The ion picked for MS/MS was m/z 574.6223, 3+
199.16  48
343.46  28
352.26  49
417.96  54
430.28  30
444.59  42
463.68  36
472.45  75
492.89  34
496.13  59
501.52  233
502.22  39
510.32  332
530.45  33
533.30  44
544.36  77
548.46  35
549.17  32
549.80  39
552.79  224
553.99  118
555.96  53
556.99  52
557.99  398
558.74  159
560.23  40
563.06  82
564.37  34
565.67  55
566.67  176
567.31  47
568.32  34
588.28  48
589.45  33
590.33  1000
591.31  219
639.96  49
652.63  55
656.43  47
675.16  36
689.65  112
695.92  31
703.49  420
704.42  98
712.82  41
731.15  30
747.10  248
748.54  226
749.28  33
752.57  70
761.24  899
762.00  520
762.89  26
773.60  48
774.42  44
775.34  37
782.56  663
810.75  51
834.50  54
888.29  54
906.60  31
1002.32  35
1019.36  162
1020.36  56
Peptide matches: {"GTADDKWNMIGSLVSK": "99%"}
PTMs: none
Molecular formula: C74H120N20O25S
Mass error: -0.2 ppm
Bond coverage: 8 of 15
Measured neutral mass: 1720.845 Da
Fragment annotation:
533.30: y5
590.33: y6 +G
703.49: y7 +I
834.50: y8 +M
417.96: y8++
689.65: y12++
747.10: y13++ +D
782.56: y14++ +A
588.28: b6
888.29: b8 +WN
1019.36: b9 +M
510.32: b9++
566.67: b10++ +I
557.99: b10-H2O++
591.31: y6 isotope
704.42: y7 isotope
1020.36: b9 isotope

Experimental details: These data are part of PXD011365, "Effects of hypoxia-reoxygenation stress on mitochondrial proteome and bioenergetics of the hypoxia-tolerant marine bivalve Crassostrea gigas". Species of origin: Magallana gigas. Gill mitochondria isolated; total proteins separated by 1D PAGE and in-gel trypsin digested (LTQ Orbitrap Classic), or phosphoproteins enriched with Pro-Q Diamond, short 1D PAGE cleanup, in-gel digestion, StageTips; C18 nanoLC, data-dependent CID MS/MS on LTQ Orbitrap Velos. Experimental condition: material: gill mitochondria; extract: phosphoprotein-enriched mitochondrial proteins. Protein digestion was performed with trypsin. Fragment m/z values are accurate only to about 0.5.